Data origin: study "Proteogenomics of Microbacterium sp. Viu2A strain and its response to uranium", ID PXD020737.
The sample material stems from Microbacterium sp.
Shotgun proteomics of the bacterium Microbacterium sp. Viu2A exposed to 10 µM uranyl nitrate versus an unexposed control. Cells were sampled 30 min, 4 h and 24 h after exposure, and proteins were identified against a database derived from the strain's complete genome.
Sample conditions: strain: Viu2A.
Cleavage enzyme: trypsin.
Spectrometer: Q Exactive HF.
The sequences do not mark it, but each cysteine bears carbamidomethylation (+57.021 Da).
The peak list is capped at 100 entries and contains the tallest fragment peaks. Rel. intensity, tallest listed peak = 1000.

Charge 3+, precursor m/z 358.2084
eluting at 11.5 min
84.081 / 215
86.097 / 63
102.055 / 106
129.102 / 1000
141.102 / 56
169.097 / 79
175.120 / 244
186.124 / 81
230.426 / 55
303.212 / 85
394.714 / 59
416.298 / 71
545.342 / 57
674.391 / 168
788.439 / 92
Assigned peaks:
y1 +R: 175.120
y2 +K: 303.212
y3 +L: 416.298
y4 +E: 545.342
y5 +E: 674.391
y6 +N: 788.439
y6^2: 394.714
b2 +GK: 186.124
b2-NH3: 169.097
imm(K-NH3): 84.081
imm(L/I): 86.097
imm(E): 102.055
ID: GKVNEELKR (99%)
PTMs: none
Elemental formula: C45H81N15O15
Calculated monoisotopic mass: 1071.6037 Da
Explained intensity: 54%
Measured neutral mass: 1071.603 Da
Order taken from the database: G1-K2